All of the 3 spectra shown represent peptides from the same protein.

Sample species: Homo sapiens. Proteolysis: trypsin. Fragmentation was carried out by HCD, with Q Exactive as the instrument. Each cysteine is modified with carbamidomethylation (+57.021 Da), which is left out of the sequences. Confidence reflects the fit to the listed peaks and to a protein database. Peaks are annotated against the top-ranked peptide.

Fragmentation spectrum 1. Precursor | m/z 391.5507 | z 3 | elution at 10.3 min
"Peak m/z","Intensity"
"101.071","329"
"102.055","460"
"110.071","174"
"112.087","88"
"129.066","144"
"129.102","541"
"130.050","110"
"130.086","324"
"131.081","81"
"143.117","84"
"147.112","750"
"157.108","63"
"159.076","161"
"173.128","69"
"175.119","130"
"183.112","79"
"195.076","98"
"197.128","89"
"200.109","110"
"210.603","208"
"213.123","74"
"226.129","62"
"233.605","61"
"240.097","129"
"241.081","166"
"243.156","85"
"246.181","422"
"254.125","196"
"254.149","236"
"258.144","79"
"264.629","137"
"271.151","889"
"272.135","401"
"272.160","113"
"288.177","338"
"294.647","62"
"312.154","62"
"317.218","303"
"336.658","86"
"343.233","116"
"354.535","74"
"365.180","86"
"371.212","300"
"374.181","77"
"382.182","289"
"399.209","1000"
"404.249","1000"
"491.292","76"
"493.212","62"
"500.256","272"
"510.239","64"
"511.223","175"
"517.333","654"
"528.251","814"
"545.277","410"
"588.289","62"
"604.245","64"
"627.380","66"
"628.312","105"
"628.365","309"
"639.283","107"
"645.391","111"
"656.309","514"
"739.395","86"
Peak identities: {"y1 +K": 147.11, "y2 +V": 246.18, "y3 +A": 317.22, "y4 +S": 404.25, "y5 +L": 517.33, "y6 +Q": 645.39, "b2 +RN": 271.15, "b3 +Q": 399.21, "b3^2": 200.11, "b4 +E": 528.25, "b4^2": 264.63, "b5 +Q": 656.31, "y1-H2O": 129.10, "y1-NH3": 130.09, "y6-H2O": 627.38, "y6-NH3": 628.37, "y9-NH3^2": 500.26, "b2-NH3": 254.13, "b3-NH3": 382.18, "b4-H2O": 510.24, "b4-NH3": 511.22, "b5-NH3": 639.28, "a2": 243.16, "a3": 371.21, "a5": 628.31, "int(SA-CO)": 131.08, "int(SA)": 159.08, "int(LSA-H2O)": 254.15, "int(SAV)": 258.14, "int(LSA)": 272.16, "immonium Q": 101.07, "immonium E": 102.06, "immonium R-NH3": 112.09}
Top candidate: RNQEQLSAVK
Match confidence: 99%

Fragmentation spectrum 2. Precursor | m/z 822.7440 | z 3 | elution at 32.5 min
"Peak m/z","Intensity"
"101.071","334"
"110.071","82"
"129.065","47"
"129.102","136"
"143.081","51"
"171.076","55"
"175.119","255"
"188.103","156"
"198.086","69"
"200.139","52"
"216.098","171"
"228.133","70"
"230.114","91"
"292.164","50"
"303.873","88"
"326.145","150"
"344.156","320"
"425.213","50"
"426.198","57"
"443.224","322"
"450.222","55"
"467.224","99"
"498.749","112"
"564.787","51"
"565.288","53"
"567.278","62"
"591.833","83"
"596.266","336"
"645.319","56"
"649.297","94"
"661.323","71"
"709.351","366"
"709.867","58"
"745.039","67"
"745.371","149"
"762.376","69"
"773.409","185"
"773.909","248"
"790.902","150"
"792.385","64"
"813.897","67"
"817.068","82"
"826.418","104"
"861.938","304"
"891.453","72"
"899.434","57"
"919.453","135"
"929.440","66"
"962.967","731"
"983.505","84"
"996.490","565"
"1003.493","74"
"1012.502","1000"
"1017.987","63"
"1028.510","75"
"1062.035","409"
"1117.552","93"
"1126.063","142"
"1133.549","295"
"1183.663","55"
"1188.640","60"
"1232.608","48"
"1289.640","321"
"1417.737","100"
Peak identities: {"y1 +R": 175.12, "y5": 649.30, "y6 +I": 762.38, "y7 +H": 899.43, "y7^2": 450.22, "y8 +P": 996.49, "y8^2": 498.75, "y9 +H": 1133.55, "y9^2": 567.28, "y10 +V": 1232.61, "y11 +G": 1289.64, "y11^2": 645.32, "y12 +K": 1417.74, "y13^2 +Y": 790.90, "y14^2 +A": 826.42, "y15^2 +A": 861.94, "y16^2 +D": 919.45, "y17^2 +S": 962.97, "y18^2 +V": 1012.50, "y19^2 +V": 1062.04, "y20^2 +Q": 1126.06, "b2 +NT": 216.10, "b3 +Q": 344.16, "b4 +V": 443.22, "y18-H2O^2": 1003.49, "y20-NH3^2": 1117.55, "b2-H2O": 198.09, "b3-H2O": 326.15, "b4-H2O": 425.21, "b4-NH3": 426.20, "a2": 188.10, "prec-NH3^3": 817.07, "int(AA)": 143.08, "int(QV-CO)": 200.14, "int(QV)": 228.13, "int(TQ)": 230.11, "int(YK)": 292.16, "immonium Q": 101.07, "immonium H": 110.07}
Top candidate: NTQVVSDAAYKGVHPHIVEMDR
Match confidence: 99%

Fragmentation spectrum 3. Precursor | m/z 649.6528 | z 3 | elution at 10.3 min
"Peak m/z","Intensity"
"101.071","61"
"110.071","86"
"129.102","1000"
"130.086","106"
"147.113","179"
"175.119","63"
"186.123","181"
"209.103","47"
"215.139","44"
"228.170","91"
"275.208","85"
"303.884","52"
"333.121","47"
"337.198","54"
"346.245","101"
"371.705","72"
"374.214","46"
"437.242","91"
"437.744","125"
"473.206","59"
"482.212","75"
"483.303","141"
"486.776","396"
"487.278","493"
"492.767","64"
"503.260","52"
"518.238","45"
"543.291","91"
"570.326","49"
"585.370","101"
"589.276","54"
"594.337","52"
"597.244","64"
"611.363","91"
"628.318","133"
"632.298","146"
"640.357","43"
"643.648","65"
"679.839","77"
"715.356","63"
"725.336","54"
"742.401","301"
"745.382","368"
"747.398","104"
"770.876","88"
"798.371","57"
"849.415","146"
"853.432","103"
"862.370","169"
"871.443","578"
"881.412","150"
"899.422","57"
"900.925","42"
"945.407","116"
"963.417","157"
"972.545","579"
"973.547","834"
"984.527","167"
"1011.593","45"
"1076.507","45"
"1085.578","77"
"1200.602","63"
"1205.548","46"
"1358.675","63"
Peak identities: {"y1 +K": 147.11, "y2 +K": 275.21, "y3 +A": 346.25, "y4 +H": 483.30, "y5 +Q": 611.36, "y6 +M": 742.40, "y6^2": 371.71, "y7 +E": 871.44, "y8 +L": 984.53, "y8^2": 492.77, "y9 +T": 1085.58, "y9^2": 543.29, "y10 +D": 1200.60, "y12 +GT": 1358.68, "y12^2": 679.84, "y13^2 +A": 715.36, "y16^2 +GM[+15.9949]Q": 881.41, "b2 +GK": 186.12, "b5 +GM[+15.9949]Q": 518.24, "b6 +A": 589.28, "b9 +GTD": 862.37, "b10 +T": 963.42, "b10^2": 482.21, "b11 +L": 1076.51, "b12 +E": 1205.55, "b17^2": 900.93, "y1-H2O": 129.10, "y1-NH3": 130.09, "y5-NH3": 594.34, "y7-H2O": 853.43, "y14-NH3^2": 770.88, "y16-CH4SO^2": 849.42, "b9-CH4SO": 798.37, "b10-CH4SO": 899.42, "b10-H2O": 945.41, "b10-H2O^2": 473.21, "prec-CH4SO^3": 628.32, "prec-H2O^3": 643.65, "int(HA)": 209.10, "int(TL)": 215.14, "int(GM[+15.9949]Q)": 333.12, "int(HAK)": 337.20, "immonium Q": 101.07, "immonium H": 110.07}
Top candidate: GKGM[+15.9949]QAGTDTLEMQHAKK
Match confidence: 99%

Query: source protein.
Nebulette (NEBL, O76041).

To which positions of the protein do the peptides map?
GKGMQAGTDTLEMQHAKK (459-476), RNQEQLSAVK (678-687), NTQVVSDAAYKGVHPHIVEMDR (812-833).

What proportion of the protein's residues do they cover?
5% coverage, from 50 of 1014 residues.